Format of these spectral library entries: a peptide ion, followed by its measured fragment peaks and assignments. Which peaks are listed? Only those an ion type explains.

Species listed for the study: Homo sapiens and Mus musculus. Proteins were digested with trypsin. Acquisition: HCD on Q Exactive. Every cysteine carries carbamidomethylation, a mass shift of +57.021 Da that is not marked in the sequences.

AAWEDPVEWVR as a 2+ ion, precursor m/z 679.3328
102.06 19% = immonium E
115.09 12% = a2
143.08 9% = b2
159.09 100% = immonium W
175.12 34% = y1
274.19 9% = y2
329.16 13% = b3
431.16 12% = int. WED
460.27 11% = y3
589.31 9% = y4
785.43 98% = y6
900.46 47% = y7
1029.50 33% = y8
Match confidence: 99%

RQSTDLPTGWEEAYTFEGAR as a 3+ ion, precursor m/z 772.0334
159.09 61% = immonium W
171.11 19% = int. PT-CO
175.12 45% = y1
199.11 13% = int. PT
303.18 27% = y3
432.22 22% = y4
469.74 15% = b9-H2O(2+)
571.25 14% = b5-NH3
579.29 42% = y5
588.27 74% = b5
636.31 14% = b11(2+)
680.34 68% = y6
701.36 100% = b6
843.40 80% = y7
899.46 35% = b8
914.44 62% = y8
956.48 73% = b9
1043.48 69% = y9
1142.56 29% = b10
1172.52 38% = y10
Match confidence: 99%

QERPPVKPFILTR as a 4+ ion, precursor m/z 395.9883
112.09 9% = immonium R-NH3
120.08 100% = immonium F
158.09 12% = y1-NH3
175.12 80% = y1
259.14 11% = y2-NH3
276.17 58% = y2
373.73 23% = y6(2+)
389.25 100% = y3
391.48 14% = prec-H2O(4+)
391.73 14% = prec-NH3(4+)
494.23 16% = b4-NH3
502.33 28% = y4
531.30 11% = b9-H2O(2+)
531.79 26% = b9-NH3(2+)
649.40 19% = y5
690.36 34% = b6-NH3
707.38 21% = b6
746.46 40% = y6
818.45 32% = b7-NH3
Match confidence: 99%